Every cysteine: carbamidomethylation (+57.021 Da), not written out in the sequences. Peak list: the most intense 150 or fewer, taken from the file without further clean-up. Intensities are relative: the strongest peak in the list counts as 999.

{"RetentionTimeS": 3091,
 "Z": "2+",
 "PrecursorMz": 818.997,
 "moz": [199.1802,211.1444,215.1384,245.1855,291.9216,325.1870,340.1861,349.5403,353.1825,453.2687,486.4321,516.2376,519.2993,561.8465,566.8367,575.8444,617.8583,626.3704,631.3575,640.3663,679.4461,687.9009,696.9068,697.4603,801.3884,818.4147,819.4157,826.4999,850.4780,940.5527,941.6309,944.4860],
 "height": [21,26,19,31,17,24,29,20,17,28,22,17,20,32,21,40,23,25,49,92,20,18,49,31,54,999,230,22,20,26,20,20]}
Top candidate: ELKKVVENPLELLL (prob. 99%)
Calculated mass: 1635.9811 Da
Bond coverage: 7 of 13
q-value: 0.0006
Neutral mass: 1635.979 Da
Explained peaks:
b11^2: 640.37
b11-H2O^2: 631.36
b12^2: 696.91
b10^2: 575.84
b6: 697.46
y2: 245.19
internal PLE: 340.19
internal PLEL: 453.27
b8: 940.55
internal PL: 211.14
internal NPL: 325.19
b7: 826.50
b10-H2O^2: 566.84
b6-H2O: 679.45
b9^2: 519.30
a2: 215.14
b12-H2O^2: 687.90

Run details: The analysed material came from Thermochaetoides thermophila. Purified complex I reduced with TCEP, alkylated with IAA, digested on S-Trap, C18 desalted; nanoLC on 50 cm C18 column, 45 min gradient, Orbitrap Fusion Lumos data-dependent HCD. Sample conditions: material: purified mitochondrial complex I. The peptides come from proteins digested with trypsin. Setup: Orbitrap Fusion Lumos, HCD.